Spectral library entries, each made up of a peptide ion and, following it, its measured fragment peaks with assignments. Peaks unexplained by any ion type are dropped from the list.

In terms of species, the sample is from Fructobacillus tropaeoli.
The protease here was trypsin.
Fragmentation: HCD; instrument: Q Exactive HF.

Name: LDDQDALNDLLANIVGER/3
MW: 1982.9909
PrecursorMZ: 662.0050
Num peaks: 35
72.081 45 imm. V
84.045 10 imm. E-H2O
86.097 999 imm. L/I
87.056 46 imm. N
88.039 22 imm. D
101.071 11 imm. Q
157.133 16 int(AL-CO)
175.119 68 y1
185.128 19 int(AL)
186.087 29 int(AN)
200.139 30 int(LN-CO)
201.123 28 a2
228.134 31 int(LN)
229.117 39 b2
230.076 44 int(ND)
244.093 17 int(DQ)
299.170 30 int(ALN)
304.160 13 y2
326.139 14 b3-H2O
343.162 34 int(LND)
359.120 18 int(DDQ)
361.182 107 y3
430.157 11 int(DQDA)
443.224 17 y4-NH3
460.251 174 y4
472.205 11 b4
573.335 40 y5
587.230 12 b5
640.257 10 b6-H2O
641.244 14 b6-NH3
658.272 24 b6
687.377 72 y6
758.416 77 y7
771.349 13 b7
871.505 14 y8
Confidence: 99%